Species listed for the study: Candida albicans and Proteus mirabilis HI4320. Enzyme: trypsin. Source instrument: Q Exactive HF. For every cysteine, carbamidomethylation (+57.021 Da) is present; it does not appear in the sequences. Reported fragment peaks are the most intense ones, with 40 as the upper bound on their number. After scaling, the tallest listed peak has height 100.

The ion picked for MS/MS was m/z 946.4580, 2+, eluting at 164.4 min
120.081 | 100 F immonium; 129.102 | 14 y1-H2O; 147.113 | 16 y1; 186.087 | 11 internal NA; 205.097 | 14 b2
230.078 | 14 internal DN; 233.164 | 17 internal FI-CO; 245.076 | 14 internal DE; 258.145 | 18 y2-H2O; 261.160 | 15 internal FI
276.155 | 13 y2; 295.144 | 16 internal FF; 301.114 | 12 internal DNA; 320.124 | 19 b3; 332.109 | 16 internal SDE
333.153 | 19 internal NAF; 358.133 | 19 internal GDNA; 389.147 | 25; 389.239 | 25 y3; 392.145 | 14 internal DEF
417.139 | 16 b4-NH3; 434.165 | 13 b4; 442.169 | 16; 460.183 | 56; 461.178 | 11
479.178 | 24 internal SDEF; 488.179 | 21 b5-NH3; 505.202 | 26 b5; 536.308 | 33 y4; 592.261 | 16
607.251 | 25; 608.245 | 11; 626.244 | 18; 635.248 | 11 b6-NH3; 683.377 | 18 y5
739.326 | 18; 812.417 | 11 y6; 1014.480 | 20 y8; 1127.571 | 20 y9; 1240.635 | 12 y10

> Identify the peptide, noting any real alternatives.
* FGDNAFIISDEFFLEK (prob. 0.99)

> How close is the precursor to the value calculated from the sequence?
Error -1.3 ppm vs. calculated m/z 946.4593.

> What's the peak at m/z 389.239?
mz=389.239; ion=y3; description=the last 3 residues (LEK), charge 1+

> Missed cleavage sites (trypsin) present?
Zero missed sites.